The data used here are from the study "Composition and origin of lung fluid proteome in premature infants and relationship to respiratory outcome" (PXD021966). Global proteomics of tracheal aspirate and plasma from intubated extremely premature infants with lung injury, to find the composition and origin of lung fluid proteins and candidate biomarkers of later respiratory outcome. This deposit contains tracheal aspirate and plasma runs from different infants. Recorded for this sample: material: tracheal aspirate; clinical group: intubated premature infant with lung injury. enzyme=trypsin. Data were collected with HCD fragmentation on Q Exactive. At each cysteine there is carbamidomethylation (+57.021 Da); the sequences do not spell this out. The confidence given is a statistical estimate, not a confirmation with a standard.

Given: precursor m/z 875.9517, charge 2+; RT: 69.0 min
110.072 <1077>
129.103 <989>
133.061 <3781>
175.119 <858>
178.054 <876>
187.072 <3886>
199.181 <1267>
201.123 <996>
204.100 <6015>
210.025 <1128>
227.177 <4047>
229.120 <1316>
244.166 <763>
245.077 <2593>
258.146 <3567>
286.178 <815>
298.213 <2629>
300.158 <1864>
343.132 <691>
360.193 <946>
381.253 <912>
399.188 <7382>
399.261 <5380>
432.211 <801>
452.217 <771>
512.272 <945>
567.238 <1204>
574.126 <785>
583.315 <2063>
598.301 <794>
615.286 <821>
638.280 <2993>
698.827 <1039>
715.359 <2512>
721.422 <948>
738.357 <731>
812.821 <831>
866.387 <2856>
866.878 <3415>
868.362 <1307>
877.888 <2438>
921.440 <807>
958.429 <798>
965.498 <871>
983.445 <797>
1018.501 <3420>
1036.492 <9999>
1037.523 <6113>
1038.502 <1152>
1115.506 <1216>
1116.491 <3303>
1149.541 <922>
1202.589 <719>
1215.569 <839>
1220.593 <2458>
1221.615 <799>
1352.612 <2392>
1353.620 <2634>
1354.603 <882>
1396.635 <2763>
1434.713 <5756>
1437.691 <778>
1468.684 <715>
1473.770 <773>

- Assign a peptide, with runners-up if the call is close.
  ILATPPQEDAPSVDIAN
Assignment confidence: 0.99

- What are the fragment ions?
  [(133.061, "y1"), (204.100, "y2"), (432.211, "y4"), (715.359, "y7"), (1352.612, "y13"), (227.177, "b2"), (298.213, "b3"), (399.261, "b4"), (721.422, "b7"), (965.498, "b9"), (1220.593, "b12"), (1434.713, "b14"), (187.072, "y2-NH3"), (300.158, "y3-NH3"), (381.253, "b4-H2O"), (1018.501, "b10-H2O"), (1202.589, "b12-H2O"), (199.181, "a2"), (286.178, "int LAT"), (399.188, "int PSVD"), (452.217, "int PPQE"), (512.272, "int PSVDI"), (567.238, "int PPQED"), (638.280, "int PPQEDA"), (1353.620, "y13 iso1")]

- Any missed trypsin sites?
  None.